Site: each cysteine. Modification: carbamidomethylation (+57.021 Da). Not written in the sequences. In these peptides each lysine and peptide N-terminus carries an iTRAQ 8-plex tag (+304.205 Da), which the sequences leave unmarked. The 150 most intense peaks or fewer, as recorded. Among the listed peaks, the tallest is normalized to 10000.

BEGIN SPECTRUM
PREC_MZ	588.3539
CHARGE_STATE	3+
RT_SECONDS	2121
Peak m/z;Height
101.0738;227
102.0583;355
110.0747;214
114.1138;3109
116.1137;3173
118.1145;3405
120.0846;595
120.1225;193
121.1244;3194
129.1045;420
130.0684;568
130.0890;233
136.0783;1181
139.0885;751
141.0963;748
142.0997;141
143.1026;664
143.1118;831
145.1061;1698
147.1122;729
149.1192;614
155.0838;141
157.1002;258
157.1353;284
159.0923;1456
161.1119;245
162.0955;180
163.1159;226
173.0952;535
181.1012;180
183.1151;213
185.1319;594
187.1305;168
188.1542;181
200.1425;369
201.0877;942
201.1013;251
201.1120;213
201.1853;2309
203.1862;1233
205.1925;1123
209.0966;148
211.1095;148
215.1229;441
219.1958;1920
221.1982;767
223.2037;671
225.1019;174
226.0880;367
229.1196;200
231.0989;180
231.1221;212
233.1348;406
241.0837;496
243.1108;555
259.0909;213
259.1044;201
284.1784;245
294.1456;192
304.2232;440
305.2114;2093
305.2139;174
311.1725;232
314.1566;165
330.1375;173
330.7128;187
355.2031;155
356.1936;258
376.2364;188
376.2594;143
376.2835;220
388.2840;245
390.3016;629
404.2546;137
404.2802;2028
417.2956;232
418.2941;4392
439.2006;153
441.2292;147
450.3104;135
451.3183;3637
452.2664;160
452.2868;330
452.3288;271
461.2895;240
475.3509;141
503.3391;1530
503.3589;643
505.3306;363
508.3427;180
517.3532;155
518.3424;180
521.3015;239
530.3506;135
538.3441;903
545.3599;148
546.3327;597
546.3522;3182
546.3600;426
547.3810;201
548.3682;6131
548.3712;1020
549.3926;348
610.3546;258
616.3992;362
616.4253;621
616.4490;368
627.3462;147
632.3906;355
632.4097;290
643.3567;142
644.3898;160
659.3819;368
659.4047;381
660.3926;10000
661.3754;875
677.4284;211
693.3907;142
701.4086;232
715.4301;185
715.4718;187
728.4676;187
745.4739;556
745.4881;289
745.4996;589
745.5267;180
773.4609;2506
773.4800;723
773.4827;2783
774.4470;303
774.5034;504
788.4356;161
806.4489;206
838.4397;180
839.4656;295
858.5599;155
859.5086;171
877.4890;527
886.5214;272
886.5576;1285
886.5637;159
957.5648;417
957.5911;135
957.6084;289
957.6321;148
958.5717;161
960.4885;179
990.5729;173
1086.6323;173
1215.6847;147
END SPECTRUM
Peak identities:
m/z 451.3183: y1
m/z 548.3712: y2
m/z 806.4489: y4
m/z 877.4890: y5
m/z 990.5729: y6
m/z 418.2941: b1
m/z 546.3522: b2
m/z 660.3926: b3
m/z 773.4827: b4
m/z 886.5576: b5
m/z 957.6084: b6
m/z 1086.6323: b7
m/z 1215.6847: b8
m/z 659.4047: y3-18
m/z 788.4356: y4-18
m/z 643.3567: b3-17
m/z 390.3016: a1
m/z 632.4097: a3
m/z 745.4881: a4
m/z 356.1936: int QNI
m/z 305.2114: whole tag
m/z 114.1138: reporter
m/z 116.1137: reporter
m/z 118.1145: reporter
m/z 120.1225: reporter
Best candidate: IQNILAEEPK (prob. 99%)
Formula: C65[13C]14H135N19[15N]2O23
Precursor mass error: -2.9 ppm
Share of listed intensity explained: 40%
Backbone bonds with an ion: 9 of 9
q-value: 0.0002
Neutral mass: 1762.040 Da

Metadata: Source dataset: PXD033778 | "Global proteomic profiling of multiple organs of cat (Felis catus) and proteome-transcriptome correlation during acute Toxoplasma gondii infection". The sample was prepared from Felis catus. Recorded for this sample: time: 7 days post-infection. Protease: trypsin. The mass spectrometer was TripleTOF 5600.